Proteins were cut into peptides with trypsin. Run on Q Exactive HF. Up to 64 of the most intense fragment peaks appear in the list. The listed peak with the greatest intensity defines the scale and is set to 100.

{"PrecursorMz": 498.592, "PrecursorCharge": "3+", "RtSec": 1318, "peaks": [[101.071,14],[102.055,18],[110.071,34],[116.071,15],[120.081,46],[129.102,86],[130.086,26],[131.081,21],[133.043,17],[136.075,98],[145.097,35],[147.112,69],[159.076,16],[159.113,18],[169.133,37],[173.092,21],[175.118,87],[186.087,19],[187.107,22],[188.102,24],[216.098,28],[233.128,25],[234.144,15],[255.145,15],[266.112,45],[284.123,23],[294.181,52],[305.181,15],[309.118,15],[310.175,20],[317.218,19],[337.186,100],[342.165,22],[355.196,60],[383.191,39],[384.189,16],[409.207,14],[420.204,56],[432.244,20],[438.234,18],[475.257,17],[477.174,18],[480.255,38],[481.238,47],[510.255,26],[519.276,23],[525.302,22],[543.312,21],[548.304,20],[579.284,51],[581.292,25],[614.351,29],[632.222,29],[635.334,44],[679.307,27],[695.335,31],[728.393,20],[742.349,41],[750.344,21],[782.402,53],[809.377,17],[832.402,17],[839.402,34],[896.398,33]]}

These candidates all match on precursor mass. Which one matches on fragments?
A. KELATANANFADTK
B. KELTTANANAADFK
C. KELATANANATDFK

Best fit: C
How many b and y ions match? 6 for A, 3 for B and 9 for C.

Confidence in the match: secure
Peak assignments:
  102.055 Imm-E
  120.081 Imm-F
  129.102 y1-H2O
  130.086 y1-NH3
  147.112 y1
  294.181 y2
  409.207 y3
  510.255 y4
  525.302 b5-H2O
  543.312 b5
  581.292 y5
  614.351 b6
  695.335 y6
  728.393 b7
  782.402 b8-NH3